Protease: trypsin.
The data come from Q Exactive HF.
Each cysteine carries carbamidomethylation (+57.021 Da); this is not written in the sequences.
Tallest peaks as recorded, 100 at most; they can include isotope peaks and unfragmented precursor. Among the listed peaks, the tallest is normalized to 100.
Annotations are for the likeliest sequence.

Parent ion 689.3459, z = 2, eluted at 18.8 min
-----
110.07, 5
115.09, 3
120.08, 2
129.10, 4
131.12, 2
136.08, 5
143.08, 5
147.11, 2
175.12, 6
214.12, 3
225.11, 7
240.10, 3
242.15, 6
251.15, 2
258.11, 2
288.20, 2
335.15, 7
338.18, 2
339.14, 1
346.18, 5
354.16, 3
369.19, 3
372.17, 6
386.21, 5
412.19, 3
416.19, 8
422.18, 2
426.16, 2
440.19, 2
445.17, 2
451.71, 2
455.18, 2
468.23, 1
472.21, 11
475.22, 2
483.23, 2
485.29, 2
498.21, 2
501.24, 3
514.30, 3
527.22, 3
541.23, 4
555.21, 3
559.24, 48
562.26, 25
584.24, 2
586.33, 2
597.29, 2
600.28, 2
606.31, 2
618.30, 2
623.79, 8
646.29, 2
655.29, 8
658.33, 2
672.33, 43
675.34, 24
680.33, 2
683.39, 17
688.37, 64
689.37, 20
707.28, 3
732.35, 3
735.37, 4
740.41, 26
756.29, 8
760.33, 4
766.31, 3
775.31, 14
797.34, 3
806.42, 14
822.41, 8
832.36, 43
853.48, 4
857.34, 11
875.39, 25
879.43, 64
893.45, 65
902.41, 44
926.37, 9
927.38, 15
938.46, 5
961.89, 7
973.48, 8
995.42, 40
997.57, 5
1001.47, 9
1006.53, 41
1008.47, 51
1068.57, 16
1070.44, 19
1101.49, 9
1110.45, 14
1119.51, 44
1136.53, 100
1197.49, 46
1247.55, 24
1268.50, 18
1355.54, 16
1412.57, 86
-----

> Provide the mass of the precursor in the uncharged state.
1376.677 Da, obtained as 2 × (m/z − 1.00728).

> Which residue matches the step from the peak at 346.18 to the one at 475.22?
The difference is 129.04, which corresponds to glutamate (E), residue mass 129.04.

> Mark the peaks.
1136.53 = y10, 879.43 = y8, 1008.47 = y9, 1119.51 = y10-NH3, 562.26 = y5, 675.34 = y6, 623.79 = y11-H2O^2, 822.41 = y7, 242.15 = b2, 175.12 = y1, 346.18 = y3, 680.33 = parent-H2O^2, 475.22 = y4, 120.08 = imm F

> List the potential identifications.
LQQEGFLSEGNR
ID confidence: firm, 99%